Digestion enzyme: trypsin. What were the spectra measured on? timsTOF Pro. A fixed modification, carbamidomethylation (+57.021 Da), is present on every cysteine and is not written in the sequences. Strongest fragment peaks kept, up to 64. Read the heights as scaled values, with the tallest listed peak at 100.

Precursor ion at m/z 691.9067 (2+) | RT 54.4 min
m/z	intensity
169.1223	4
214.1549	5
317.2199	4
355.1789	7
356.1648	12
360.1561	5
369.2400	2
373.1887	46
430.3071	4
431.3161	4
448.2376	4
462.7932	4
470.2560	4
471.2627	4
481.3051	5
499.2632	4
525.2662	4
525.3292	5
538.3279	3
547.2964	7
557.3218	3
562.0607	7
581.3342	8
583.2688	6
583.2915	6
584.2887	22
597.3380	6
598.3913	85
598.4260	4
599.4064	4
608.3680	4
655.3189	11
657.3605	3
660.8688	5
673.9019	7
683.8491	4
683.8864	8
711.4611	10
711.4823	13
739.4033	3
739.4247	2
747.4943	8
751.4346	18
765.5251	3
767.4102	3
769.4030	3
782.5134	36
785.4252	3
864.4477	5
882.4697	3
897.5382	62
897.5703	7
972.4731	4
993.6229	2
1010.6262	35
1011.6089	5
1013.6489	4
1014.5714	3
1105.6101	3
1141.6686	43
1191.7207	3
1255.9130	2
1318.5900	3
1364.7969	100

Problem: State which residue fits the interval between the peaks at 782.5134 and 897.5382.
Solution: For a gap of 115.0248, the match is aspartate (D), with residue mass 115.0269.

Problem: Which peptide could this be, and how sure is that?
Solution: QLMLDALPALGLK (confidence 99%)

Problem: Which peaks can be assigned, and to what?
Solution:
ion	m/z
a2	214.1549
y3	317.2199
b3-H2O	355.1789
b3-NH3	356.1648
b3	373.1887
y4	430.3071
b5-H2O	583.2915
y6	598.3913
b6-NH3	655.3189
y7	711.4823
b7-H2O	767.4102
y8	782.5134
b7	785.4252
b8-H2O	864.4477
b8	882.4697
y9	897.5382
y10	1010.6262
b11-H2O	1105.6101
y11	1141.6686

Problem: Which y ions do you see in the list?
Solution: y3, y4, y6, y7, y8, y9, y10 and y11.

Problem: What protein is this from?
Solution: Aminotransferase (CCNA_02539, A0A0H3CCD5), residues 287 to 299.

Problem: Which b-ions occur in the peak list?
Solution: b3, b7 and b8.

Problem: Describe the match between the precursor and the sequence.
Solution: We calculate m/z 691.9074, so the error is -1.1 ppm.